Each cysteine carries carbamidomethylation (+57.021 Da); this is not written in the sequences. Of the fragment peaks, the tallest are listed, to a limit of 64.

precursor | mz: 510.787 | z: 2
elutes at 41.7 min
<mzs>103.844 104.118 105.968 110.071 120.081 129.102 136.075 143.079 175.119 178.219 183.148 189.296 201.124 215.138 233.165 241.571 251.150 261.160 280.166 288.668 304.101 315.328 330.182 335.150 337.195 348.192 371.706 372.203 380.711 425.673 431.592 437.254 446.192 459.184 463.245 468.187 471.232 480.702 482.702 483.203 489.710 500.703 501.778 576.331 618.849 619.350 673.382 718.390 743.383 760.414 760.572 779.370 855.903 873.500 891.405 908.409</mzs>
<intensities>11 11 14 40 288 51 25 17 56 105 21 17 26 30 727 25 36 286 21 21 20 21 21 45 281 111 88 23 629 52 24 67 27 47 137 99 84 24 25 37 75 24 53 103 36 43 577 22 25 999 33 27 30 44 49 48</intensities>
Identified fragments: y1 +R 175.119 | y2 +C 335.150 | y3 +K 463.245 | y4 +I 576.331 | y4^2 288.668 | y5 +P 673.382 | y5^2 337.195 | y6 +S 760.414 | y6^2 380.711 | y7 +I 873.500 | y7^2 437.254 | b2 +FI 261.160 | b3 +S 348.192 | y6-NH3 743.383 | y6-H2O^2 371.706 | b3-H2O 330.182 | a2 233.165 | precursor-H2O^2 501.778 | IS internal 201.124 | immonium F 120.081
Top candidate: FISPIKCR - 99%
Theoretical neutral mass: 1019.5586 Da | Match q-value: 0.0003 | Measured neutral mass: 1019.559 Da | Cleavage: one end was not made by the enzyme

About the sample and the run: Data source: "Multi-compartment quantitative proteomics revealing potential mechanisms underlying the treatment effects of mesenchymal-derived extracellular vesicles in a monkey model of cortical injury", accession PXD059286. Derived from Macaca mulatta. Sample details: material: depleted plasma; health: cortical injury of primary motor cortex; time: 14 days after injury (before second infusion). The peptides come from proteins digested with trypsin. MS2 spectra: HCD, acquired on Orbitrap Fusion Lumos.